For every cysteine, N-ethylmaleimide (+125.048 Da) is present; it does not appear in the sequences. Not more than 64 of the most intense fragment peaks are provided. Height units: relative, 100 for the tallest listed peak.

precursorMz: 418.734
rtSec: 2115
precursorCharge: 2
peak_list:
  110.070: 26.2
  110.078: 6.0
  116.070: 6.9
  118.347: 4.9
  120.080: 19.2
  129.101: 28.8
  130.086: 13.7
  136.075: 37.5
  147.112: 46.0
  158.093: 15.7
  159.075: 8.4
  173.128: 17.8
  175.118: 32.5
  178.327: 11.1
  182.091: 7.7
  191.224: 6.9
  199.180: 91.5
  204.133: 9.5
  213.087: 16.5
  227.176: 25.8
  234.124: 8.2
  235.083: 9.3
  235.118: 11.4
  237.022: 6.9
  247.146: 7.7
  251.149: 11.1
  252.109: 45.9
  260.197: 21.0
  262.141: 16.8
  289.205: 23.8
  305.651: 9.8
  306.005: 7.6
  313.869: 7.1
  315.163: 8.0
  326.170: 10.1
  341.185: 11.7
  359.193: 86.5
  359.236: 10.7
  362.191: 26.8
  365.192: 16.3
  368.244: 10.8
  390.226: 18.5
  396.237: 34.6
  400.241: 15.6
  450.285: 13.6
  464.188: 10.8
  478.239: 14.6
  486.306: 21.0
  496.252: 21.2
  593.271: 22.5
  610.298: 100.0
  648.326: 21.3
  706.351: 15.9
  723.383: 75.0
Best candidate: LLNHPDK - very strong
Modifications: none
Formula: C37H61N11O11
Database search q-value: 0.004
Specificity: one end was not made by the enzyme
Order not fixed by the main ion series: none
Fragment annotation: 610.30 (y5); 199.18 (a2); 359.19 (y3); 723.38 (y6); 147.11 (y1); 252.11 (internal-NH); 129.10 (y1-18); 362.19 (y6(2+)); 110.07 (imm H); 227.18 (b2); 593.27 (y5-17); 496.25 (y4); 262.14 (y2); 213.09 (internal-PD); 365.19 (internal-LNH); 706.35 (y6-17); 478.24 (y4-18); 130.09 (y1-17); 341.19 (y3-18); 235.12 (internal-HP); 464.19 (internal-NHPD); 305.65 (y5(2+))

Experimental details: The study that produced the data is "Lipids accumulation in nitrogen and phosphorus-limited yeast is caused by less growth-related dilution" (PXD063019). The study covers Yarrowia lipolytica and Rhodotorula toruloides. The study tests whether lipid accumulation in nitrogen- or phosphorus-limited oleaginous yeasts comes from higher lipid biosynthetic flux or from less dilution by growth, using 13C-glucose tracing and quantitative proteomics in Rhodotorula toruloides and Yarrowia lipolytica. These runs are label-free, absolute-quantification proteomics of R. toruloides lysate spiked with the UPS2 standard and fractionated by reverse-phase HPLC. Conditions of this sample: strain: IFO0880; material: cells; method: label-free data-dependent acquisition, Orbitrap Fusion Lumos. Protease used: trypsin. Note that fragmentation was by HCD.